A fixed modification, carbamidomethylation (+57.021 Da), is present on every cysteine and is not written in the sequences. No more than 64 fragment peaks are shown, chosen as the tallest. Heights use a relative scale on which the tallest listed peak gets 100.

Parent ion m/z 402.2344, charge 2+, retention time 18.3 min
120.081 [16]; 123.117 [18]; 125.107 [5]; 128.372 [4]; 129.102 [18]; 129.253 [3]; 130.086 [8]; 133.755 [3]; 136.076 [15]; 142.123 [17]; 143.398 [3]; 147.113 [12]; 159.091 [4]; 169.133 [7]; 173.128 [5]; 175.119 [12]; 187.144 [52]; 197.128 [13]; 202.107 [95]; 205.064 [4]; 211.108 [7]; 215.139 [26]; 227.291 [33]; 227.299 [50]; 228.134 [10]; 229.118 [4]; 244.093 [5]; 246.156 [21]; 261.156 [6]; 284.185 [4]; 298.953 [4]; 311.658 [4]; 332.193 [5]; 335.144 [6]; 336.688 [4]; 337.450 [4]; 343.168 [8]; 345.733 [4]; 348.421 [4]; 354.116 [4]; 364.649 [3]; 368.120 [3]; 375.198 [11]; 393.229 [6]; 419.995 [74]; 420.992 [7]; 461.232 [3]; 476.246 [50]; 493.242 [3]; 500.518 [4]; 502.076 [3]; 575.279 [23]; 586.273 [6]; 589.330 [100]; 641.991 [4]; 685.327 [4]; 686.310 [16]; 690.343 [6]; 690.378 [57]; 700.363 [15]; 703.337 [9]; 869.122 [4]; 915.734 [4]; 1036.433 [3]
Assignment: LTLTEAR
Reliability: near certain, 98%
Mods: none; Chemical formula: C34H62N10O12; Precursor error: -0.8 ppm; Backbone bonds with an ion: 6 of 6; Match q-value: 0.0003; Observed mass: 802.454 Da; Residues whose order the peaks leave open: none
What each peak is:
m/z 175.119: y1
m/z 187.144: a2
m/z 197.128: b2-18
m/z 215.139: b2
m/z 246.156: y2
m/z 336.688: y6-18^2+
m/z 375.198: y3
m/z 393.229: precursor-18^2+
m/z 476.246: y4
m/z 589.330: y5
m/z 690.378: y6

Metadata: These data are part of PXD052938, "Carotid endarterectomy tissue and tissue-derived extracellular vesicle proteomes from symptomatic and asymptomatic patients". Species of origin: Homo sapiens. The peptides result from digestion with trypsin. Fragmentation: HCD; instrument: Orbitrap Exploris 480.